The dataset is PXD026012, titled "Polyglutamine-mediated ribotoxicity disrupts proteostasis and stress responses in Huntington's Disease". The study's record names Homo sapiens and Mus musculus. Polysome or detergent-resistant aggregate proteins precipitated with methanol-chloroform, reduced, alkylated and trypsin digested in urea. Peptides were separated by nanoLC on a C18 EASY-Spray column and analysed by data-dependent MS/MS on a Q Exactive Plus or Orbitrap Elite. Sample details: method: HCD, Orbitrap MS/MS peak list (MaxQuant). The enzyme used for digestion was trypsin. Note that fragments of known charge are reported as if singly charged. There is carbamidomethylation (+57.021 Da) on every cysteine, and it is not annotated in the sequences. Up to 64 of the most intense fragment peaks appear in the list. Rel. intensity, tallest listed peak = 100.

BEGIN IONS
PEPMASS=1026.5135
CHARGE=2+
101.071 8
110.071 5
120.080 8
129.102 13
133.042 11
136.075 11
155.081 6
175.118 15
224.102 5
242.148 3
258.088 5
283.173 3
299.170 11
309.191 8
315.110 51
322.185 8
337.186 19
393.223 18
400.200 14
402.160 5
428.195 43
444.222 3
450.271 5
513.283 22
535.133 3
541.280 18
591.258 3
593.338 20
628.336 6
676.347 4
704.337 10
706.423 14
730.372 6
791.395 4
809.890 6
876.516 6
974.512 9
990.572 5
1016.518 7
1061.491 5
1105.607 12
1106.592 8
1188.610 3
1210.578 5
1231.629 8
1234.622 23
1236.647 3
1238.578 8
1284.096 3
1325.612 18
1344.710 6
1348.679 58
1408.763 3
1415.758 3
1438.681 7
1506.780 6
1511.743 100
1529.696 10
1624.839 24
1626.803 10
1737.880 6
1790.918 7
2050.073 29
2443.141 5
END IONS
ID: GPCIIYNEDNGIIK[Lactyl]AFR (confidence 0.75)
Neutral mass: 2051.012 Da
What each peak is: immonium F (120.080); immonium C(cam) (133.042); immonium Y (136.075); b2 (155.081); y1 (175.118); int(PC) (258.088); b3 (315.110); y2 (322.185); y3 (393.223); a4 (400.200); b4 (428.195); a5 (513.283); b5 (541.280); y4 (593.338); a6 (676.347); b6 (704.337); y5 (706.423); y7 (876.516); y8 (990.572); y9 (1105.607); y10 (1234.622); y11 (1348.679); y12 (1511.743); y13 (1624.839)